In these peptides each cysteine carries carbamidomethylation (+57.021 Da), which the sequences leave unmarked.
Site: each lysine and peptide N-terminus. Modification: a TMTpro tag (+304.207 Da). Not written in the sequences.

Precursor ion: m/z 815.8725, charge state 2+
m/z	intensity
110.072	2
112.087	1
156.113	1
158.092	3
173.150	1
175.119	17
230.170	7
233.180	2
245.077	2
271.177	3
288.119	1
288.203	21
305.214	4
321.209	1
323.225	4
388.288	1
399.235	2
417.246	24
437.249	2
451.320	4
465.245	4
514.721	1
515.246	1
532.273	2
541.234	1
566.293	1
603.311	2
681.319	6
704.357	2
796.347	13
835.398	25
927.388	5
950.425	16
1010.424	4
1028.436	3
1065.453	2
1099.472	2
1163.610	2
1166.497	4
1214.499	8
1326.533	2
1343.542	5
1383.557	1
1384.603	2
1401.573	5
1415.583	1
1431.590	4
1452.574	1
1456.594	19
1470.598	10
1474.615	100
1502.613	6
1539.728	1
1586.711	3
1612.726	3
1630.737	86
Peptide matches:
#1 CTDDMTADELR - 0.99
Modifications: only the fixed ones; Calculated monoisotopic mass: 1629.7299 Da; Error: +0.3 ppm; Explained intensity: 59%; Cleavages seen: 10 of 10; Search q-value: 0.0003; Source protein: TAR DNA-binding protein 43 (TARDBP, A0A9F2KT91); Residues: 198-208; Protein's organism: Python bivittatus; Neutral mass: 1629.730 Da; Order not shown by the fragments: none
Labelled peaks:
- 112.087: imm R-NH3
- 158.092: y1-NH3
- 175.119: y1
- 271.177: y2-NH3
- 288.119: internal TAD
- 288.203: y2
- 305.214: cleaved tag
- 399.235: y3-H2O
- 417.246: y3
- 437.249: a1
- 465.245: b1
- 515.246: y4-NH3
- 532.273: y4
- 566.293: b2
- 603.311: y5
- 681.319: b3
- 704.357: y6
- 796.347: b4
- 835.398: y7
- 927.388: b5
- 950.425: y8
- 1010.424: b6-H2O
- 1028.436: b6
- 1065.453: y9
- 1099.472: b7
- 1166.497: y10
- 1214.499: b8
- 1343.542: b9
- 1630.737: p

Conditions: The sample was obtained from Python bivittatus. The sample: material: heart ventricle tissue; mixed: pooled feeding timepoints (TMT multiplex). The peptides come from proteins digested with trypsin. MS instrument: Q Exactive HF-X. Note that fragments of known charge are reported as if singly charged.